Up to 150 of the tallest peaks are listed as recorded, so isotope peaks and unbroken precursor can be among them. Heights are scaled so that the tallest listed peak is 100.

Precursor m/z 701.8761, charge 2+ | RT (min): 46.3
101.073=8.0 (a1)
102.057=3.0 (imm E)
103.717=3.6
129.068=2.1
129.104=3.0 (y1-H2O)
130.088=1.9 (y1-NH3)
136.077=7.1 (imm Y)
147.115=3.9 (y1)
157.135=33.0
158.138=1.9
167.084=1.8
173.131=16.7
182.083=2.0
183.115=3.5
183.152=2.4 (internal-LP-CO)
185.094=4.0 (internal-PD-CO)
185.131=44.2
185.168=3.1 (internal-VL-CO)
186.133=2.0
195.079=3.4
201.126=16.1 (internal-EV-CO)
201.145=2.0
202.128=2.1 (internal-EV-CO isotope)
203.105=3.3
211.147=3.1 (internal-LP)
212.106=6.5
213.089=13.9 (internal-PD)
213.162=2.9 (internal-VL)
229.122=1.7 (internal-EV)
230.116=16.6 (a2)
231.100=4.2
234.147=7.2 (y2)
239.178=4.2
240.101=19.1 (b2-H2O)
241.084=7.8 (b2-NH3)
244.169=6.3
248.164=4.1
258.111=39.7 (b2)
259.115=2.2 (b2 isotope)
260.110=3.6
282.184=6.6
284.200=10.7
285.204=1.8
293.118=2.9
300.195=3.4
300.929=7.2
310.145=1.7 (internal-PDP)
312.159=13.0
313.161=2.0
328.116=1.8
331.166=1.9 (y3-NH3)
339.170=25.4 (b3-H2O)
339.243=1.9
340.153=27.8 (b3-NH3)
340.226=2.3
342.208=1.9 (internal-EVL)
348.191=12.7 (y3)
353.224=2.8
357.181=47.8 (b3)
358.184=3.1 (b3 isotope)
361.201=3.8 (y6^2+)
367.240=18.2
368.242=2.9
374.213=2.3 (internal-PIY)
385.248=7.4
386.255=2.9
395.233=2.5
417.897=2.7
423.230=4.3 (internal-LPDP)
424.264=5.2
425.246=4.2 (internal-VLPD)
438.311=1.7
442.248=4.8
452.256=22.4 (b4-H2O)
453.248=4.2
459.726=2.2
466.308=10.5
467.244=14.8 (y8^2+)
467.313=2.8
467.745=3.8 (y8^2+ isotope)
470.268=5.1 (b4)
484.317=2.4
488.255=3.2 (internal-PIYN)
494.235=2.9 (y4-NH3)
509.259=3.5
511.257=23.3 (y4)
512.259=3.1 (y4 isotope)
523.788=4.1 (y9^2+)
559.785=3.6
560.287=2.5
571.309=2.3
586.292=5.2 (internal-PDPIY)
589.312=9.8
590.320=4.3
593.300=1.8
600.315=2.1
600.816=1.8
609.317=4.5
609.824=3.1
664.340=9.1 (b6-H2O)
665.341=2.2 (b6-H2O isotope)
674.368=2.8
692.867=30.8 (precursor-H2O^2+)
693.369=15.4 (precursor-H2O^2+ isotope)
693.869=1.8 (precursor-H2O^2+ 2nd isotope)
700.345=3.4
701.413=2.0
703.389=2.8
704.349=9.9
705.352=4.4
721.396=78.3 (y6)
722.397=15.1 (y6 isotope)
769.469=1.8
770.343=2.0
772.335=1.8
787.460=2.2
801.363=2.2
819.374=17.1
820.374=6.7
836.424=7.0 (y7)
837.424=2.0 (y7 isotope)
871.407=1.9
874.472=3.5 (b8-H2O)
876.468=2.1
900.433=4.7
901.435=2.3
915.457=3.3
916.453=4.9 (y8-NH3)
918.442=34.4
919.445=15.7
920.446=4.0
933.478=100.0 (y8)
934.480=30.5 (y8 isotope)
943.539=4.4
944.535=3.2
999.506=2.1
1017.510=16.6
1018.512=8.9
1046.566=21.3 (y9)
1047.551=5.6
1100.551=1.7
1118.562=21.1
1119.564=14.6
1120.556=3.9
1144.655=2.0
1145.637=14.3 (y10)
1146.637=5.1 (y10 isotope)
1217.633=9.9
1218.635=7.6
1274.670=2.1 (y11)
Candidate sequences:
#1 QEVLPDPIYNSK: 99%
Molecular formula: C63H99N15O21; Calculated monoisotopic mass: 1401.7140 Da; Error: +16.8 ppm; Protein match: Small ribosomal subunit protein uS7 (rpsG, A0AB35G099); Protein positions: 10-21; Order not shown by the fragments: P7-I8

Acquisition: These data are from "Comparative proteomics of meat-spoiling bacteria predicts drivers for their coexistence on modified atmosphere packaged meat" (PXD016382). Conditions of this sample: material: bacterial cells; medium: meat simulation medium; time: exponential growth phase. Enzymatic digestion was performed using trypsin. Instrument = Q Exactive HF-X; fragmentation = HCD.